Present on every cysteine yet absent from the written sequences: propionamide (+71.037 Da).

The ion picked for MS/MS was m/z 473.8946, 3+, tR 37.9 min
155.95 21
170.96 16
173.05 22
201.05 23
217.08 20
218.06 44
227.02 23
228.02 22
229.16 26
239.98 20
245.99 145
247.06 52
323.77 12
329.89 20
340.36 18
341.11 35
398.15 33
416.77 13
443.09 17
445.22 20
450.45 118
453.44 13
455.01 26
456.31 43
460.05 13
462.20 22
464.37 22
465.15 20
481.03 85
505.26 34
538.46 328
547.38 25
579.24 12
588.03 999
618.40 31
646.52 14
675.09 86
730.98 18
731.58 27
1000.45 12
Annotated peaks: 547.38 = y4+; 481.03 = y8++; 538.46 = y9++; 675.09 = y11++; 450.45 = y11+++; 245.99 = b2+; 218.06 = a2+; 588.03 = y10++ or b6+
ID: ACVDAGWVEKDR
Probability correct: 0.99
Calculated mass: 1418.6612 Da
Mass error: +0.5 ppm
Cleavages seen: 5 of 11
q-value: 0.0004
Protein: Electron transfer flavoprotein subunit alpha/FixB family protein (CPZ25_015220, A0A4P9CCM2)
Observed mass: 1418.662 Da
Stretches of unproven order: A5-V8, E9-R12

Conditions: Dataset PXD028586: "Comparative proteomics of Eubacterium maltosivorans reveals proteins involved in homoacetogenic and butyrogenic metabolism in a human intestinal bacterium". The sample was taken from Eubacterium maltosivorans. Sample details: material: cells; time: late exponential phase. Protein digestion was performed with trypsin. Instrument used: LTQ Orbitrap. Fragmentation used: CID. Expect fragment mass errors of up to 0.5 m/z.